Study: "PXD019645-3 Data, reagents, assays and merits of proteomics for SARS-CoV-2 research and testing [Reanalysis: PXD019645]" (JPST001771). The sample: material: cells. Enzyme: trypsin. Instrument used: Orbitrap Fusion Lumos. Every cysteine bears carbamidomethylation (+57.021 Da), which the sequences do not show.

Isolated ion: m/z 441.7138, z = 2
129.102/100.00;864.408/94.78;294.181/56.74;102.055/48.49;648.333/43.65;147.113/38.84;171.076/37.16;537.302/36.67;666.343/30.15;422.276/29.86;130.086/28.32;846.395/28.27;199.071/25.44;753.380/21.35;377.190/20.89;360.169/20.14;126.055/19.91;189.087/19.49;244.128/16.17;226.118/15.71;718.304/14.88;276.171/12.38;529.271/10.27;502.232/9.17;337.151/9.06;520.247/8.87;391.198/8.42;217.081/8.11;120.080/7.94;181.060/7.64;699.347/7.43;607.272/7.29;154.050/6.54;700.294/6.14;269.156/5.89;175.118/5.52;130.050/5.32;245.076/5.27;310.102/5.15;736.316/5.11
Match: ESEDKFK
Match probability: 0.99
Modified residues: none
Molecular formula: C38H59N9O15
Calculated monoisotopic mass: 881.4131 Da
Precursor mass error: -0.0 ppm
Share of listed intensity explained: 66%
Cleavages seen: 6 of 6
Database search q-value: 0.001
Order not shown by the fragments: none
Ions assigned:
129.102/100.00 y1-H2O;864.408/94.78 n/a;294.181/56.74 y2;102.055/48.49 a1;648.333/43.65 y5-H2O;147.113/38.84 y1;171.076/37.16 n/a;537.302/36.67 y4;666.343/30.15 y5;422.276/29.86 y3;130.086/28.32 y1-NH3;846.395/28.27 n/a;199.071/25.44 b2-H2O;753.380/21.35 y6;377.190/20.89 y6²⁺;360.169/20.14 n/a;126.055/19.91 n/a;189.087/19.49 a2;244.128/16.17 int. DK;226.118/15.71 n/a;718.304/14.88 b6-H2O;276.171/12.38 y2-H2O;529.271/10.27 n/a;502.232/9.17 n/a;337.151/9.06 n/a;520.247/8.87 n/a;391.198/8.42 int. DKF;217.081/8.11 b2;120.080/7.94 F immonium;181.060/7.64 n/a;699.347/7.43 n/a;607.272/7.29 n/a;154.050/6.54 n/a;700.294/6.14 n/a;269.156/5.89 y4²⁺;175.118/5.52 n/a;130.050/5.32 n/a;245.076/5.27 int. ED;310.102/5.15 n/a;736.316/5.11 b6